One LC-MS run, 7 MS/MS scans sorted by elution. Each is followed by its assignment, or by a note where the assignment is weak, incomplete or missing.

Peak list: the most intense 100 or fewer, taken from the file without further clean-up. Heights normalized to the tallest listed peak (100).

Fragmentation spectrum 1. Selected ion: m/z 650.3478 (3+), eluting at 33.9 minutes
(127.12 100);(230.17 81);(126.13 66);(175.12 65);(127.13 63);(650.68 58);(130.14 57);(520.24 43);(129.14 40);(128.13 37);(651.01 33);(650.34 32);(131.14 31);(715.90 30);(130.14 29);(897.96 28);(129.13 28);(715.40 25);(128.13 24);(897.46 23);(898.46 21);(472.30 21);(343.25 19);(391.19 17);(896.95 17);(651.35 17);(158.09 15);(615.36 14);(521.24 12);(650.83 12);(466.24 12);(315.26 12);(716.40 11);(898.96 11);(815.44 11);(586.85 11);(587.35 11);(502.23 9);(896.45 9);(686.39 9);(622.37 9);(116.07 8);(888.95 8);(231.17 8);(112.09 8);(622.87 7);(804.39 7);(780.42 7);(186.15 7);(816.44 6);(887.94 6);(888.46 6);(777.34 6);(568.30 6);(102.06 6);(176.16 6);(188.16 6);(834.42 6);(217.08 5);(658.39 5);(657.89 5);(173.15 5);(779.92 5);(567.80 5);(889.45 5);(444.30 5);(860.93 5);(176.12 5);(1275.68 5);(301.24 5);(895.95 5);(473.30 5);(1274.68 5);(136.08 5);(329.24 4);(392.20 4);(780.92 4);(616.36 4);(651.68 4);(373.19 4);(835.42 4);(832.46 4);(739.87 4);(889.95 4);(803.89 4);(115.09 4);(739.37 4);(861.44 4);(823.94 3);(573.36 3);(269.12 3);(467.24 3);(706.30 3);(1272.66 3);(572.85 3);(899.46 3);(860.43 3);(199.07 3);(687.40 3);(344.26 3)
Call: (tmt)-LEE(me)AEK(tmt)AADESER - probable
Precursor mass error: +3.1 ppm | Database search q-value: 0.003 | Stretches of unproven order: S11-E12
Peaks accounted for: tag reporter 127.12, intact tag 230.17, tag reporter 126.13, y1 175.12, tag reporter 127.13, parent 3+ isotope 650.68, tag reporter 130.14, y4 520.24, tag reporter 129.14, tag reporter 128.13, parent 3+ 2nd isotope 651.01, parent 3+ 650.34, tag reporter 131.14, b9 2+ isotope 715.90, tag reporter 130.14, tag reporter 129.13, b9 2+ 715.40, tag reporter 128.13, b2 472.30, b1 343.25, y3 391.19, parent 3+ 3rd isotope 651.35, y1-NH3 158.09, b3 615.36, y4 isotope 521.24, a1 315.26, b9 2+ 2nd isotope 716.40, b5 815.44, b6 2+ 586.85, b6 2+ isotope 587.35, y4-H2O 502.23, b4 686.39, b7 2+ 622.37, intact tag isotope 231.17, R-NH3 immonium 112.09, b7 2+ isotope 622.87, b10 2+ isotope 780.42, b5 isotope 816.44, y7 777.34, y8 2+ isotope 568.30, E immonium 102.06, internal ES 217.08, b8 2+ isotope 658.39, b8 2+ 657.89, b10 2+ 779.92, y8 2+ 567.80, a2 444.30, y1 isotope 176.12, b2 isotope 473.30, y3 isotope 392.20, b10 2+ 2nd isotope 780.92, b3 isotope 616.36, y3-H2O 373.19, y11 2+ isotope 739.87, y12 2+ 803.89, y11 2+ 739.37, y6 706.30, internal ES-H2O 199.07, b4 isotope 687.40, b1 isotope 344.26

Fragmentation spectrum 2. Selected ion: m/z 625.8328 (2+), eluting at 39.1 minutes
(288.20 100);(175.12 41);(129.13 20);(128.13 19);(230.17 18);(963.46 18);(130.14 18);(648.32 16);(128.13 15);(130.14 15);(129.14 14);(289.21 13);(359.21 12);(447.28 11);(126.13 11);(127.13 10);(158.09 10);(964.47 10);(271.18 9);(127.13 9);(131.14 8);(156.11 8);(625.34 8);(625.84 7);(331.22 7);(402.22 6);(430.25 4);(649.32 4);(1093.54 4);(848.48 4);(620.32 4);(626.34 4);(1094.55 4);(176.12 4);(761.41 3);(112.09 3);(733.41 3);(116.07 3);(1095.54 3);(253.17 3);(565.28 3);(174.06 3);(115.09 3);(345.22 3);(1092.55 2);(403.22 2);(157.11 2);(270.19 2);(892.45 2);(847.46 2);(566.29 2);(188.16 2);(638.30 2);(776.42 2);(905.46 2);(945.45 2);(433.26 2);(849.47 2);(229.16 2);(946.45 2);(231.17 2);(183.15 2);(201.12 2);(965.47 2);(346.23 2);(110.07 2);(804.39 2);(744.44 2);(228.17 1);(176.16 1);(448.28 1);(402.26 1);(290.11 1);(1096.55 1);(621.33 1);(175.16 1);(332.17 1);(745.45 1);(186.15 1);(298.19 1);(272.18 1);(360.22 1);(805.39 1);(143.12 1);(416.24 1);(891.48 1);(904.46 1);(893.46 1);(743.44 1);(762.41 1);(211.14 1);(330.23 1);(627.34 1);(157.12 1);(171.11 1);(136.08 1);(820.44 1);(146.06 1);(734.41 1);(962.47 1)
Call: (tmt)-EAW(diox)ISDIR - probable
Precursor mass error: +0.4 ppm | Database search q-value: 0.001 | Stretches of unproven order: S5-D6
Peaks accounted for: y2 288.20, y1 175.12, tag reporter 129.13, tag reporter 128.13, intact tag 230.17, b6 963.46, tag reporter 130.14, b3 648.32, tag reporter 128.13, tag reporter 130.14, tag reporter 129.14, y2 isotope 289.21, b1 359.21, tag reporter 126.13, tag reporter 127.13, y1-NH3 158.09, b6 isotope 964.47, y2-NH3 271.18, tag reporter 127.13, tag reporter 131.14, a1 331.22, b2 430.25, b3 isotope 649.32, a3 620.32, y1 isotope 176.12, b4 761.41, R-NH3 immonium 112.09, a4 733.41, y1-H2O 157.11, y2-H2O 270.19, y7 892.45, b6-H2O 945.45, b6-H2O isotope 946.45, intact tag isotope 231.17, internal IS 201.12, b6 2nd isotope 965.47, y6-NH3 804.39, a2 402.26, internal AW(diox) 290.11, a3 isotope 621.33, y2-NH3 isotope 272.18, b1 isotope 360.22, y6-NH3 isotope 805.39, y7 isotope 893.46, b4 isotope 762.41, a4 isotope 734.41

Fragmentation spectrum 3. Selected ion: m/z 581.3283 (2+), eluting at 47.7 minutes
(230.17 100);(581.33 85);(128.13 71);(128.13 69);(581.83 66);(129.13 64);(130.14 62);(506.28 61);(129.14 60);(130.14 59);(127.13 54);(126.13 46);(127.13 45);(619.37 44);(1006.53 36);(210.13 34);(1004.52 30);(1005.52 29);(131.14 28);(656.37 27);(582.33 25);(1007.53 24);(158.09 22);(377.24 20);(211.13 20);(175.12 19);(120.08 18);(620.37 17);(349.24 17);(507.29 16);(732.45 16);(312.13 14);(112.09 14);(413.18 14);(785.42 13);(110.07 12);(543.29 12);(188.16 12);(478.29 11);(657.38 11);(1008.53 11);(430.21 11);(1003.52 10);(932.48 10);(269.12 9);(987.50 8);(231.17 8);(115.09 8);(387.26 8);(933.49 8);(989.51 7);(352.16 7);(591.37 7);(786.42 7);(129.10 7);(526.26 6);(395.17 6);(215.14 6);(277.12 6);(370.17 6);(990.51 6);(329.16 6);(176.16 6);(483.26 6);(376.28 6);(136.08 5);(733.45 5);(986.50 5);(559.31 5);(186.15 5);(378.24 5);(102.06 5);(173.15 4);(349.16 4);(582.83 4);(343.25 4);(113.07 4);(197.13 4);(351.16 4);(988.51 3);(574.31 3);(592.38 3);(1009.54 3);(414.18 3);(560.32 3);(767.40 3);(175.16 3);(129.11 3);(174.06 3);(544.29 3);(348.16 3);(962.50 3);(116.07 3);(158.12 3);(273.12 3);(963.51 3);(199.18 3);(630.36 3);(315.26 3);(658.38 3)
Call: (tmt)-FEILTD(-h2o)GR - probable
Precursor mass error: +2.4 ppm | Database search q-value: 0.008 | Stretches of unproven order: D6-G7
Peaks accounted for: intact tag 230.17, parent 2+ 581.33, tag reporter 128.13, tag reporter 128.13, parent 2+ isotope 581.83, tag reporter 129.13, tag reporter 130.14, b2 506.28, tag reporter 129.14, tag reporter 130.14, tag reporter 127.13, tag reporter 126.13, tag reporter 127.13, b3 619.37, tag reporter 131.14, y6 656.37, parent 2+ 2nd isotope 582.33, y1-NH3 158.09, b1 377.24, y1 175.12, F immonium 120.08, b3 isotope 620.37, a1 349.24, b2 isotope 507.29, b4 732.45, y3-NH3 312.13, R-NH3 immonium 112.09, y4-NH3 413.18, y7 785.42, y5 543.29, a2 478.29, y6 isotope 657.38, y4 430.21, intact tag isotope 231.17, a3 591.37, y7 isotope 786.42, y5-NH3 526.26, internal LT 215.14, y3 329.16, b4 isotope 733.45, b1 isotope 378.24, E immonium 102.06, parent 2+ 3rd isotope 582.83, internal LT-H2O 197.13, a3 isotope 592.38, y4-NH3 isotope 414.18, y7-H2O 767.40, R immonium 129.11, y5 isotope 544.29, y6 2nd isotope 658.38

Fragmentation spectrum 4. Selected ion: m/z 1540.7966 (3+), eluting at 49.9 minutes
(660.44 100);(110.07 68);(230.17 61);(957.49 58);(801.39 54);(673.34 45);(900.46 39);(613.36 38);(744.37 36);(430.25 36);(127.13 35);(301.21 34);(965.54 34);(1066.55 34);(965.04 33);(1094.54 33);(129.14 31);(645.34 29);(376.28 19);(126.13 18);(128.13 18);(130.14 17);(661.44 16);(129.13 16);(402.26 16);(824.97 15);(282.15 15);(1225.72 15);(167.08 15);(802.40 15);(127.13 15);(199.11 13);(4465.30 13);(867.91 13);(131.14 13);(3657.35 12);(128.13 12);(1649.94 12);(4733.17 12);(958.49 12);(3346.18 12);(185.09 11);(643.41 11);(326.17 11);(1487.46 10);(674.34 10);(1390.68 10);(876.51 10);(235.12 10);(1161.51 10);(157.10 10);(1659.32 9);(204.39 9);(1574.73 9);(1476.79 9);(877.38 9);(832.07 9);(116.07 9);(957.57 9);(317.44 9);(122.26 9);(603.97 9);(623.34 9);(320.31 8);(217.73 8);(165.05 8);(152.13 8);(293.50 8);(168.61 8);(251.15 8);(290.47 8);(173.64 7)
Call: (tmt)-AENEAGVGHPSEPTEILSIEDPTSPPSPPLDLHVTDAGRK(tmt) as its M+2 isotope - probable
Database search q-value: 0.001 | Stretches of unproven order: N3-E4, P10-E15, I16-S24, P25-D31, L32-V34, T35-D36, A37-R39
Peaks accounted for: y4 660.44, H immonium 110.07, intact tag 230.17, b8 957.49, b6 801.39, b4 673.34, b7 900.46, y9 2+ 613.36, b5 744.37, b2 430.25, tag reporter 127.13, b1 301.21, y16 2+ isotope 965.54, a9 1066.55, y16 2+ 965.04, b9 1094.54, tag reporter 129.14, a4 645.34, y1 376.28, tag reporter 126.13, tag reporter 128.13, tag reporter 130.14, y4 isotope 661.44, tag reporter 129.13, a2 402.26, internal SPP 282.15, y9 1225.72, internal PS-H2O 167.08, b6 isotope 802.40, tag reporter 127.13, internal PT 199.11, b15 2+ 867.91, tag reporter 131.14, tag reporter 128.13, b8 isotope 958.49, internal PS 185.09, y4-NH3 643.41, internal PLD 326.17, b4 isotope 674.34, y6 876.51, internal HP 235.12, internal GV 157.10, y7-H2O 957.57, internal LH 251.15

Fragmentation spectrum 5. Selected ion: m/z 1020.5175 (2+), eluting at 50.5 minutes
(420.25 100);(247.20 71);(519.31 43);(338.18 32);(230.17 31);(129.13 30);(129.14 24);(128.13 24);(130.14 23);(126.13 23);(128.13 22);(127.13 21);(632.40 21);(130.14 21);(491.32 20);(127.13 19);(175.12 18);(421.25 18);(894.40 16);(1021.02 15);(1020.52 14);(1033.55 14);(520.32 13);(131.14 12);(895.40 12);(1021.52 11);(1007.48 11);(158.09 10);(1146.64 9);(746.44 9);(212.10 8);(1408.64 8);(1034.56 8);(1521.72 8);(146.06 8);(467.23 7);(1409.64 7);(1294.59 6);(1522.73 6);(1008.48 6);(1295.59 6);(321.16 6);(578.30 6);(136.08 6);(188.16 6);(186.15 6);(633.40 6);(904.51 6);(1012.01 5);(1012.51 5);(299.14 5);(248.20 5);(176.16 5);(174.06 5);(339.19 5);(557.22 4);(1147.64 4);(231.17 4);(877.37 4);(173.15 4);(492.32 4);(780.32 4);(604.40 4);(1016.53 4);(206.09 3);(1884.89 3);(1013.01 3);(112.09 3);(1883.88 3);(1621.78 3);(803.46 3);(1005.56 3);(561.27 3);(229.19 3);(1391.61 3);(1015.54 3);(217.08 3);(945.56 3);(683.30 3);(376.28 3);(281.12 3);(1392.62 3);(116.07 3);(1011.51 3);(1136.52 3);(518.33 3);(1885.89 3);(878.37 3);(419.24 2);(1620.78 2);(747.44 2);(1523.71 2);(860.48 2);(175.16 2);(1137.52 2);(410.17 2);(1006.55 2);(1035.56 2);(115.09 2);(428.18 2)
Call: (tmt)-W(kyn)VLNGTELPNSEEYR - probable
Precursor mass error: +2.0 ppm | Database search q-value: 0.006 | Stretches of unproven order: P9-N10, S11-E12
Peaks accounted for: b1 420.25, b2 519.31, y2 338.18, intact tag 230.17, tag reporter 129.13, tag reporter 129.14, tag reporter 128.13, tag reporter 130.14, tag reporter 126.13, tag reporter 128.13, tag reporter 127.13, b3 632.40, tag reporter 130.14, a2 491.32, tag reporter 127.13, y1 175.12, b1 isotope 421.25, y7 894.40, parent 2+ isotope 1021.02, parent 2+ 1020.52, b7 1033.55, b2 isotope 520.32, tag reporter 131.14, y7 isotope 895.40, parent 2+ 2nd isotope 1021.52, y8 1007.48, y1-NH3 158.09, b8 1146.64, b4 746.44, internal PN 212.10, y12 1408.64, b7 isotope 1034.56, y13 1521.72, y3 467.23, y12 isotope 1409.64, y11 1294.59, y13 isotope 1522.73, y8 isotope 1008.48, y11 isotope 1295.59, y2-NH3 321.16, Y immonium 136.08, b3 isotope 633.40, b6 904.51, parent-NH3 2+ 1012.01, parent-NH3 2+ isotope 1012.51, internal PNS 299.14, y2 isotope 339.19, internal PNSEE 557.22, b8 isotope 1147.64, intact tag isotope 231.17, y7-NH3 877.37, a2 isotope 492.32, y6-NH3 780.32, a3 604.40, b7-NH3 1016.53, parent-NH3 2+ 2nd isotope 1013.01, R-NH3 immonium 112.09, y14 isotope 1621.78, b5 803.46, a7 1005.56, y12-NH3 1391.61, b7-H2O 1015.54, internal SE 217.08, y5 683.30, internal PNS-H2O 281.12, y12-NH3 isotope 1392.62, parent-H2O 2+ 1011.51, y9 1136.52, y7-NH3 isotope 878.37, y14 1620.78, b4 isotope 747.44, y9 isotope 1137.52, a7 isotope 1006.55, b7 2nd isotope 1035.56, internal PNSE 428.18

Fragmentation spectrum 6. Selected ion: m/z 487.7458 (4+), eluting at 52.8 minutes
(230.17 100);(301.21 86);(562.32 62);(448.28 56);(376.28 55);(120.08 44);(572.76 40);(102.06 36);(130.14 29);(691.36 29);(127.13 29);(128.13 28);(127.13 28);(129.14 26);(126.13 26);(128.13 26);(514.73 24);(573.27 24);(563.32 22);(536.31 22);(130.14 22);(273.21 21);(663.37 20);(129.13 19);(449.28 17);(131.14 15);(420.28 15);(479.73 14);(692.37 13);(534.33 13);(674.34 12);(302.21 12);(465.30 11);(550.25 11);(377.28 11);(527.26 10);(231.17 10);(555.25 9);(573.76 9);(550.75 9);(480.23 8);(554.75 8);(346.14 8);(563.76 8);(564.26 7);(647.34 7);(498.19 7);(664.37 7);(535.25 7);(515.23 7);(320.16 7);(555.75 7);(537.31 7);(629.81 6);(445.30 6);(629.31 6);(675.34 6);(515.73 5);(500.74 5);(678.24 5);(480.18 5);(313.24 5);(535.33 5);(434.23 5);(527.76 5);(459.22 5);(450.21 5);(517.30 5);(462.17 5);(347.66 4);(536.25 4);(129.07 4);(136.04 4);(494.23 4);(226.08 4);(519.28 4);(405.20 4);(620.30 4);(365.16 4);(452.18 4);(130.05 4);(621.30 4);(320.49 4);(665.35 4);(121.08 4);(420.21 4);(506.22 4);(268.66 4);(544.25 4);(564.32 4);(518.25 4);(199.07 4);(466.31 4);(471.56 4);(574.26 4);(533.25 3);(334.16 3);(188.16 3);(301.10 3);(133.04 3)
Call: unidentified

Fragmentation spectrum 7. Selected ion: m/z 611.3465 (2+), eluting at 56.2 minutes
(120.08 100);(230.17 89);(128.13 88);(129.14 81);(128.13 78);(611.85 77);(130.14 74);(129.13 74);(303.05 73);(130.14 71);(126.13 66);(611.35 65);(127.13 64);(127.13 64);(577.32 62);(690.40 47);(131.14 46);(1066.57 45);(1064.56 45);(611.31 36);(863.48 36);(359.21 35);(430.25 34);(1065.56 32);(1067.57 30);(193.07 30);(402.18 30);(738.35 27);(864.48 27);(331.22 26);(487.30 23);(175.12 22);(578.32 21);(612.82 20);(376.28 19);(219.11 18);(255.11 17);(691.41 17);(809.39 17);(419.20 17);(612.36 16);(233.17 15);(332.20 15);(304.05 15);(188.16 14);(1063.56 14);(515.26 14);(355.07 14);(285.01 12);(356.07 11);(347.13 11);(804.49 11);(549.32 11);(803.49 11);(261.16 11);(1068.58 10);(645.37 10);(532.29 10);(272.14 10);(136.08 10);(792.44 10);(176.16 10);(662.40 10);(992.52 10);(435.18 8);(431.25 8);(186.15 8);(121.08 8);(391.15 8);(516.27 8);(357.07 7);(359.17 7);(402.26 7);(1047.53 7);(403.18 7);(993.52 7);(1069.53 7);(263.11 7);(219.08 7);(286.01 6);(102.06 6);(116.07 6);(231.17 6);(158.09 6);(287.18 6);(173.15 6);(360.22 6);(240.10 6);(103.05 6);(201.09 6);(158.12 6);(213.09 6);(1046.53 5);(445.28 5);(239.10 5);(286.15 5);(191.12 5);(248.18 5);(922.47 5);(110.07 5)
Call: (tmt)-EAFLLFD(-h2o)R - probable
Precursor mass error: +2.3 ppm | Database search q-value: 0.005 | Stretches of unproven order: none
Peaks accounted for: F immonium 120.08, intact tag 230.17, tag reporter 128.13, tag reporter 129.14, tag reporter 128.13, parent 2+ isotope 611.85, tag reporter 130.14, tag reporter 129.13, tag reporter 130.14, tag reporter 126.13, parent 2+ 611.35, tag reporter 127.13, tag reporter 127.13, b3 577.32, b4 690.40, tag reporter 131.14, y7 863.48, b1 359.21, b2 430.25, y3-NH3 402.18, y7 isotope 864.48, a1 331.22, y1 175.12, b3 isotope 578.32, y2-NH3 255.11, b4 isotope 691.41, y3 419.20, internal AFL 332.20, y4-NH3 515.26, b5 isotope 804.49, a3 549.32, b5 803.49, y5 645.37, y4 532.29, y2 272.14, y6 792.44, a4 662.40, b2 isotope 431.25, F immonium isotope 121.08, y4-NH3 isotope 516.27, a2 402.26, y3-NH3 isotope 403.18, E immonium 102.06, intact tag isotope 231.17, y1-NH3 158.09, b1 isotope 360.22, internal AFLL 445.28

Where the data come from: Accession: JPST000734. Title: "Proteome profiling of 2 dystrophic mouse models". Sample source (organism): Mus musculus. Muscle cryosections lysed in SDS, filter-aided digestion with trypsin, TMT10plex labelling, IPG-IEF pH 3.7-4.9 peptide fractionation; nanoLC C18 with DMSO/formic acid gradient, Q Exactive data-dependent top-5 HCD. Sample conditions: strain: C57BL/6 background; material: tibialis anterior muscle; health: mixed: healthy and Duchenne muscular dystrophy models; multiplexed genotypes: wild type, mdx, mdx52 (3 mice each); fraction: IEF fraction 33. Protease: trypsin. The mass spectrometer used was Q Exactive, with HCD as the fragmentation method.